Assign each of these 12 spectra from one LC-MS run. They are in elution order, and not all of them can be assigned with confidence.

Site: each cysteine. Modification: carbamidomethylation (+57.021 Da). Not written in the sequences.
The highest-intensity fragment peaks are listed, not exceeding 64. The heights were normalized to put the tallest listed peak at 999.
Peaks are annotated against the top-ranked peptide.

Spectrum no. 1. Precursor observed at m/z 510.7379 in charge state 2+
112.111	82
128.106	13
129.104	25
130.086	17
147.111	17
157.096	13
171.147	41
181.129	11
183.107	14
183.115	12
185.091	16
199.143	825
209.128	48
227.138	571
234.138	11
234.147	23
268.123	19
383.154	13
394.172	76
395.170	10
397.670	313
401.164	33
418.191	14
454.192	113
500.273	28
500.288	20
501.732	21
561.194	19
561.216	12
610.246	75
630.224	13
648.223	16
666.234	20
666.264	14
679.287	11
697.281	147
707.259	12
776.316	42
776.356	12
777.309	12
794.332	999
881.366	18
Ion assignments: y7 794.332, a2 199.143, b2 227.138, y7^2 397.670, y6 697.281, a1 112.111, y3 394.172, y5 610.246, b2-H2O 209.128, y7-H2O 776.316, internal PSTD 401.164, y1-H2O 129.104, y2 234.147, precursor-H2O^2 501.732, internal PSTDC 561.194, y8 881.366, y1 147.111, y1-NH3 130.086, internal SP 185.091, internal PSTDCS 648.223, internal SP-CO 157.096, y7-NH3 777.309, y3+i 395.170
Plausible peptides:
1) [Delta:H(2)C(2)]-ISPSTDCSK (likely, 70%)
2) another sequence or form (unlikely, 30%)

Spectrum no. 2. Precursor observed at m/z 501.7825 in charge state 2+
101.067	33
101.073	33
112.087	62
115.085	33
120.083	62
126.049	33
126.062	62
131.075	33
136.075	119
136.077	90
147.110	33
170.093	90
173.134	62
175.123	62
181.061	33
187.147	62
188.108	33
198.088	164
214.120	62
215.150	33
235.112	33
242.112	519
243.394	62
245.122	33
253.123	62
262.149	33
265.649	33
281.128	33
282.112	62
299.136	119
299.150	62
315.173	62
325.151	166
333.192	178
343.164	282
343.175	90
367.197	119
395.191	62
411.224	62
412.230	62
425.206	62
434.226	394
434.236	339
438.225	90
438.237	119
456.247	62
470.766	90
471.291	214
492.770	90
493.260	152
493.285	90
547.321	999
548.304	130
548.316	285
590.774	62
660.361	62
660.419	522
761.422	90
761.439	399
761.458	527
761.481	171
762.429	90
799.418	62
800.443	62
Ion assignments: y5 547.321, y7 761.458, y6 660.419, b2 242.112, y4 434.236, y5+i 548.316, b3 343.164, y3 333.192, b3-H2O 325.151, precursor-NH3^2 493.260, y8^2 438.237, precursor-H2O^2 492.770, imm R-NH3 112.087, y1 175.123, a2 214.120, a3 315.173, b4 456.247, y2-NH3 245.122, y2 262.149, y5-NH3^2 265.649
Plausible peptides:
1) [Delta:H(2)C(2)]-TNTIITASR (possible, 60%)
2) another sequence or form (possible, 40%)

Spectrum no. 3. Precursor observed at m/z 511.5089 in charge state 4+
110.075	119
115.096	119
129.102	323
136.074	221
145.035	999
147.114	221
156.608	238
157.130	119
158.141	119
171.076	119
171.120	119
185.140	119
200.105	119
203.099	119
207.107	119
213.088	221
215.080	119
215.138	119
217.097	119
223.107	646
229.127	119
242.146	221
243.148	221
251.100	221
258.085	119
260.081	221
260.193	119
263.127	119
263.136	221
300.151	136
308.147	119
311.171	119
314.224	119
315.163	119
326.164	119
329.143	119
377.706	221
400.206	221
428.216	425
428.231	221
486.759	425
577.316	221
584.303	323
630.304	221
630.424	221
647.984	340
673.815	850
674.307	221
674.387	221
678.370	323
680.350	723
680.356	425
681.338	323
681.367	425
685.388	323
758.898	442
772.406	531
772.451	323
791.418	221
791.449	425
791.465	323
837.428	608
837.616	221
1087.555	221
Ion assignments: y13^2 673.815, y15^2 758.898, b5 428.216, y9^2 486.759, b8-NH3 680.356, y1-H2O 129.102, b7 584.303, y1 147.114, y12^2 630.304, y13^2+i 674.307, y10 1087.555, internal AQ[Deamidated]V 300.151, b3 200.105, internal GISG 315.163, b4 329.143
Plausible peptides:
1) AGAQ[Deamidated]VVGISGDDPSSHKAFAK (probable, 95%)
Explained intensity: 27%
Residues the ladder does not order: A1-A3, G10-D11, P13-A20

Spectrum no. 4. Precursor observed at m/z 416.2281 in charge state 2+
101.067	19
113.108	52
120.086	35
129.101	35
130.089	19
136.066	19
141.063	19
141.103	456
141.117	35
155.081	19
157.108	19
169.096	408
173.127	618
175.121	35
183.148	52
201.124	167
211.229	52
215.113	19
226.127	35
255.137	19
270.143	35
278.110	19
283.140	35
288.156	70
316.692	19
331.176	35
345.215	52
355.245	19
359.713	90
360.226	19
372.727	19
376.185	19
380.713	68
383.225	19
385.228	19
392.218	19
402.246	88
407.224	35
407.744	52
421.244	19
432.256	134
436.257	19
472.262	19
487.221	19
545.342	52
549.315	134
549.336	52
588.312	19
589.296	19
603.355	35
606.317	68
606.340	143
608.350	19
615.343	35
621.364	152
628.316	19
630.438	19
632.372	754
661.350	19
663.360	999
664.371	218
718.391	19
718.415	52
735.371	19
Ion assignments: y7 663.360, a2 141.103, b2 169.096, y7+i 664.371, y6 606.340, y5 549.315, y4 402.246, y3 345.215, y1 175.121, b3 226.127, b4 283.140, precursor-H2O^2 407.224, y1-H2O 157.108, y4-NH3 385.228, b6 487.221, y6-NH3 589.296
Plausible peptides:
1) [Delta:H(2)C(2)]-AAGGFGGIR (likely, 80%)
2) another sequence or form (unlikely, 20%)

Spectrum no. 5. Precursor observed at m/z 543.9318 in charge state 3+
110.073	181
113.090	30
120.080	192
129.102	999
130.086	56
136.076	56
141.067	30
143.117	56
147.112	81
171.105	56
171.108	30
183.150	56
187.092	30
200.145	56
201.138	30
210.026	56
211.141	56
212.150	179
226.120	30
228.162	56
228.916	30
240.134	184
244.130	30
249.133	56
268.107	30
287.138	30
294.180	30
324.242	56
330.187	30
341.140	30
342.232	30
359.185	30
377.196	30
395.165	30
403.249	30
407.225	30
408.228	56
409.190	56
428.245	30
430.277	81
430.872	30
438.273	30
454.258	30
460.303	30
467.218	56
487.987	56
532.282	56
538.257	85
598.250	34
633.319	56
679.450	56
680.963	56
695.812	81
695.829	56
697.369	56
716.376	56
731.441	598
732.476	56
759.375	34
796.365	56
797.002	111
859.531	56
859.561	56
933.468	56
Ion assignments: y1-H2O 129.102, b2 240.134, imm H 110.073, precursor-NH3^3 538.257, y1 147.112, y1-NH3 130.086, imm Y 136.076, b3-NH3 409.190, y8^2 467.218, y5 532.282, y6 633.319, y12^2 695.829, y7 796.365, y8 933.468, b5 598.250, y2-NH3 244.130
Plausible peptides:
1) [Delta:H(2)C(2)]-VNWDGVHYTEAANK (probable, 85%)
2) another sequence or form (unlikely, 15%)
Explained intensity: 41%
Residues the ladder does not order: V1-N2, W3-G5, E10-N13

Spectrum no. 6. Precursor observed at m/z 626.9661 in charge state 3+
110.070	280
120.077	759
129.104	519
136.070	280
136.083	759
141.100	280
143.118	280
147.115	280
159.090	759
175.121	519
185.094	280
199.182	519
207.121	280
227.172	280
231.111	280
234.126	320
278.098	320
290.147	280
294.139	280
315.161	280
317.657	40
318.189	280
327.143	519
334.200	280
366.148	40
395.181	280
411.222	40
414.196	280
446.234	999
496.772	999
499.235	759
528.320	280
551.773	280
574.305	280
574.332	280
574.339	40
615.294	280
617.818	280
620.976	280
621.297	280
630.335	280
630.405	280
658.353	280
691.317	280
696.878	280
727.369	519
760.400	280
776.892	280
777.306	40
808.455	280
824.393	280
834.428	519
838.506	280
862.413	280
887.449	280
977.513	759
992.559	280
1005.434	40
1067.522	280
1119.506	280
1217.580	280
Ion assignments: y4 446.234, a1 136.083, imm W 159.090, b4 499.235, y1 175.121, b2 327.143, imm H 110.070, y2 290.147, y9^2 551.773, y5 574.332, precursor-H2O^3 620.976, precursor-NH3^3 621.297, y6 760.400, y13^2 776.892, b9 1119.506, y10 1217.580, b6 777.306, b8 1005.434
Plausible peptides:
1) [Delta:H(2)C(2)]-HYTAYDLDNWKGVDR (possible, 60%)
2) another sequence or form (possible, 40%)

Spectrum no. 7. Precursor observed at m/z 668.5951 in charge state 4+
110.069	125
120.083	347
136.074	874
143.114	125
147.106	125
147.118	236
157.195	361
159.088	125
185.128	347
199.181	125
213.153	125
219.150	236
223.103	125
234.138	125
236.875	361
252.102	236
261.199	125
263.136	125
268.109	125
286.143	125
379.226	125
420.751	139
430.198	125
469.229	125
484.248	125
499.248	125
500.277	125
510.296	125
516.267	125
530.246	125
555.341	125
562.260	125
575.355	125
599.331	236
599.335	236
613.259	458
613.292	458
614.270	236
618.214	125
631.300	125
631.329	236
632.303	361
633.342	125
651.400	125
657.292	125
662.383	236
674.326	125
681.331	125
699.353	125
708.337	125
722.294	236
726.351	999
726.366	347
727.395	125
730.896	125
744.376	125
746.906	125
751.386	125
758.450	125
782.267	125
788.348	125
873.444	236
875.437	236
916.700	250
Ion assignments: b6 726.351, b5 613.259, imm F 120.083, y1 147.118, b5+i 614.270, imm H 110.069, b4 499.248, y12^2 633.342, b6-H2O 708.337, y8 758.450
Plausible peptides:
1) HVDFNIISGTSM[Oxidation]SCPHISGLAGLLK selected as M+1 (unlikely, 25%)
2) another sequence or form (likely, 75%)

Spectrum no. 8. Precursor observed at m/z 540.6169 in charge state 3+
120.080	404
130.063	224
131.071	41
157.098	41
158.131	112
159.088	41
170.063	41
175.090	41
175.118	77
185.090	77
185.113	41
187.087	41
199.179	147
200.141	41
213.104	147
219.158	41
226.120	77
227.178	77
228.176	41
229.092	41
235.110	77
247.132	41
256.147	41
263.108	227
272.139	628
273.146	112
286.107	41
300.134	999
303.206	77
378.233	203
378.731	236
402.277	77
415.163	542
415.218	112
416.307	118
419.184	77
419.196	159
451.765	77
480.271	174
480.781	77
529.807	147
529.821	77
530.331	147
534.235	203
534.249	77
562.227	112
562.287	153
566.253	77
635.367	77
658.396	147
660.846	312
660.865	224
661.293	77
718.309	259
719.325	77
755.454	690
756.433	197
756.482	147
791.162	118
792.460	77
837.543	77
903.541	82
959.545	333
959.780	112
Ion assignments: b2 300.134, y6 755.454, a2 272.139, b3 415.163, imm F 120.080, y8 959.545, b6 718.309, y11^2 660.865, y6^2 378.233, a4 534.235, y8^2 480.271, internal DFVG 419.196, y9^2 529.807, y4 530.331, y5 658.396, a2+i 273.146, b4 562.227, y1 175.118, internal PQ 226.120, y2 303.206, y3 402.277, y7^2 451.765, y8^2+i 480.781, b5 661.293, internal VG 157.098
Plausible peptides:
1) [Delta:H(2)C(2)]-SWDFVGFPQQVKR (probable, 85%)
2) another sequence or form (unlikely, 15%)
Explained intensity: 61%
Residues the ladder does not order: S1-W2

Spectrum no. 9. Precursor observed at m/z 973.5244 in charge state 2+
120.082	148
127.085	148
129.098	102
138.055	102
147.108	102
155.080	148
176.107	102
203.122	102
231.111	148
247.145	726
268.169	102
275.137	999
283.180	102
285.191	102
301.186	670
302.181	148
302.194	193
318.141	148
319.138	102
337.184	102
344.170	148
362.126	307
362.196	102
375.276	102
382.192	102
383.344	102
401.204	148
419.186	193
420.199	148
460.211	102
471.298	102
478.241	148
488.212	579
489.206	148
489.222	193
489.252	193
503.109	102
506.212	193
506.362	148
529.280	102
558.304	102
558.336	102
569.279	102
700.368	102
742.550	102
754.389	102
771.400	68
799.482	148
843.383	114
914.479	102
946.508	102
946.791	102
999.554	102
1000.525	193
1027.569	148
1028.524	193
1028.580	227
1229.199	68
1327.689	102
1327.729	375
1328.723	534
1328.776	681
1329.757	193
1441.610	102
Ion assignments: b2 275.137, a2 247.145, y3 301.186, b5-H2O 488.212, y14+i 1328.723, y14 1327.729, y3+i 302.194, b4 419.186, b5-H2O+i 489.222, b5 506.212, b10 1000.525, imm F 120.082, b3-H2O 344.170, y9 799.482, y1-H2O 129.098, y1 147.108, internal IPG 268.169, y3-H2O 283.180, internal NFG 319.138, y5 471.298, internal PGINF 529.280, y6 558.336, y10 946.508
Plausible peptides:
1) [Delta:H(2)C(2)]-TFSGSIPGINFGLASGLPGK (probable, 85%)
2) another sequence or form (unlikely, 15%)
Explained intensity: 52%
Residues the ladder does not order: T1-F2, S3-G4, P7-N10, G12-A14, G16-L17, P18-G19

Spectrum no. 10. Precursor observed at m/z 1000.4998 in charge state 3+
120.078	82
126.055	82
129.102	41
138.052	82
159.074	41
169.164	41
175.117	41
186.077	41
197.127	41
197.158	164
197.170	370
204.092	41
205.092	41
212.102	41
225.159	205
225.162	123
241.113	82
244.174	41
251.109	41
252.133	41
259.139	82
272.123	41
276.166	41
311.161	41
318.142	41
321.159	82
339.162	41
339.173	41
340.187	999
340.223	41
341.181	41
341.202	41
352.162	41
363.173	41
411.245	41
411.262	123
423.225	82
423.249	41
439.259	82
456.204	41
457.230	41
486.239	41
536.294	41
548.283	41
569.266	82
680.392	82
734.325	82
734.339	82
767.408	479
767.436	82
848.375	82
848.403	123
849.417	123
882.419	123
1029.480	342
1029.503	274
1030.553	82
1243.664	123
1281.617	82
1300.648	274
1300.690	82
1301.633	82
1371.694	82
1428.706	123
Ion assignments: b3 340.187, y7 767.408, a2 197.170, y9 1029.503, y12 1300.648, b2 225.159, a4 411.262, y17-H2O^2 848.403, y8 882.419, y11 1243.664, y14 1428.706, imm F 120.078, y2-NH3 259.139, y3 423.225, b4 439.259, y6 680.392, y12+i 1301.633, y13 1371.694, internal TG 159.074, y1 175.117, internal VP 197.127, internal NP 212.102, internal PPG 252.133, y2 276.166, internal PPGS 339.162, internal PPGSF 486.239, b5 536.294
Plausible peptides:
1) [Delta:H(2)C(2)]-VVDVPPGSFTFNPSTGAGTIFDSGTVFTR (probable, 85%)
2) another sequence or form (unlikely, 15%)
Explained intensity: 62%
Residues the ladder does not order: V1-V2, P6-T15, T19-I20, G24-V26

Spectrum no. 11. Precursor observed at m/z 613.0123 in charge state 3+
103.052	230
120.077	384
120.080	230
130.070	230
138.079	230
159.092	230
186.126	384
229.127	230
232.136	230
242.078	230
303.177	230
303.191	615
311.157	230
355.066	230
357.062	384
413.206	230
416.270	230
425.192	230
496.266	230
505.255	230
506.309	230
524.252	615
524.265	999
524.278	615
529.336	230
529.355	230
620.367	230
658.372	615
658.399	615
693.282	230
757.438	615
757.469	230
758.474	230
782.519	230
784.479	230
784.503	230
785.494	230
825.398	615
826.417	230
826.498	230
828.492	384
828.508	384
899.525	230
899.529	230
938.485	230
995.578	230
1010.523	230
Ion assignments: b4 524.265, y6 658.399, b7 825.398, y8 828.492, imm F 120.080, y2 232.136, y3 303.177, b2 311.157, b7^2 413.206, y4 416.270, b3 425.192, b9-H2O^2 496.266, b9^2 505.255, y5 529.355, y7 757.469, y9 899.529, b8 938.485, y10-NH3 995.578
Plausible peptides:
1) [Delta:H(2)C(2)]-HFNVPFGLAAVELLAGR (likely, 75%)
2) another sequence or form (unlikely, 25%)

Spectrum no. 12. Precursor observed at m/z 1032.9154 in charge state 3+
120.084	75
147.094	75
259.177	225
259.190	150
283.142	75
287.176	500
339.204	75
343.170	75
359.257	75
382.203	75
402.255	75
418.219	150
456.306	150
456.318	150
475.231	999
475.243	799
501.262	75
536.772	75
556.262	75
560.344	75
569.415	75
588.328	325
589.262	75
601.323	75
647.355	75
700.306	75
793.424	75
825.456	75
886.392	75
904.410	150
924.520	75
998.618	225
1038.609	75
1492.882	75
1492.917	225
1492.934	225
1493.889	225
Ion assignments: b4 475.243, b2 287.176, b5 588.328, a2 259.177, y9 998.618, y14 1492.917, b3 418.219, y4 456.318, internal PAN 283.142, internal GLPA 339.204, y3 359.257, y5 569.415, b8-H2O 825.456
Plausible peptides:
1) [Delta:H(2)C(2)]-IFMGLPASSAAAGSGFIPANVLTSQILPVIK (possible, 40%)
2) another sequence or form (possible, 60%)

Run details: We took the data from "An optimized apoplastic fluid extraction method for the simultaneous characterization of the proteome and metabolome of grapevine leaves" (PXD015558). Species sampled: Vitis vinifera. The study optimises a vacuum-infiltration-centrifugation method to extract apoplastic fluid from grapevine leaves for simultaneous proteome and metabolome profiling. Two cultivars, Trincadeira and Regent, were sampled from clonal plants. Proteins were fractionated by 1D gel and digested in-gel. Apoplastic fluid from vacuum-infiltrated leaves; proteins precipitated with ammonium acetate in methanol, separated by 1D gel into two fractions, in-gel trypsin digestion; nanoLC425 Eksigent coupled to a TripleTOF 6600, search against NCBI Vitis vinifera. Sample conditions: material: leaf apoplastic fluid; extract: apoplastic proteins, methanol/ammonium acetate precipitated, in-gel trypsin digest. Protease for the digest: trypsin. For these measurements the instrument was TripleTOF 6600.